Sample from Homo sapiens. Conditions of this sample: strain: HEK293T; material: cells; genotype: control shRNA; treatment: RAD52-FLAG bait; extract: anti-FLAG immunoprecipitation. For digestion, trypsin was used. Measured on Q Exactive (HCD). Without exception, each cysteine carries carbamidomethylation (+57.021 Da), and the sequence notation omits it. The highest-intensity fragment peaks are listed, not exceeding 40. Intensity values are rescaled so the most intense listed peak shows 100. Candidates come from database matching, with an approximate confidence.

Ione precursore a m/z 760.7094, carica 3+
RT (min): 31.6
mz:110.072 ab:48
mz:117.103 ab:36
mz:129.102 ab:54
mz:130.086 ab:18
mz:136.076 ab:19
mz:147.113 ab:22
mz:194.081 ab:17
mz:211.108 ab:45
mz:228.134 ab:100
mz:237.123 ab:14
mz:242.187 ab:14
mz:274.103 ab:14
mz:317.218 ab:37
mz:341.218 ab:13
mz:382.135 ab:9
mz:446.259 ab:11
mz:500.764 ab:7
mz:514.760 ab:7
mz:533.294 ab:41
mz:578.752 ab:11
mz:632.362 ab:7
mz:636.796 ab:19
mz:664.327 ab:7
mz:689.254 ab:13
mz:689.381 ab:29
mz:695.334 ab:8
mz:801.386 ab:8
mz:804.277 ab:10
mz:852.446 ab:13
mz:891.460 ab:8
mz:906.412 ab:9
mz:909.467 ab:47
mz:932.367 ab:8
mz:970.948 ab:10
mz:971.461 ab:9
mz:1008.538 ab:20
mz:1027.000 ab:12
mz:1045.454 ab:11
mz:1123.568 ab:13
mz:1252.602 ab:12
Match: VQLKDGSYHEDVGYGVSEGLK (high, 99%)
Monoisotopic mass: 2279.1070 Da
Precursor mass error: -0.3 ppm
Share of listed intensity explained: 80%
Bonds covered: 15 of 20
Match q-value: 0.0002
Species: Homo sapiens
Neutral mass: 2279.106 Da
Residues whose order the peaks leave open: V1-Q2, D5-Y8, G19-L20
Fragment annotation: {"b2": 228.134, "y1-H2O": 129.102, "H immonium": 110.072, "y9": 909.467, "b2-NH3": 211.108, "y5": 533.294, "y3": 317.218, "y7": 689.381, "y1": 147.113, "y10": 1008.538, "Y immonium": 136.076, "b11++": 636.796, "y1-NH3": 130.086, "internal SEG": 274.103, "y2-H2O": 242.187, "y11": 1123.568, "b3": 341.218, "y8": 852.446, "y19++": 1027.000, "y12": 1252.602, "y4": 446.259, "internal HED": 382.135, "y17++": 906.412, "b8": 891.460, "y13++": 695.334, "y6": 632.362, "b9++": 514.760}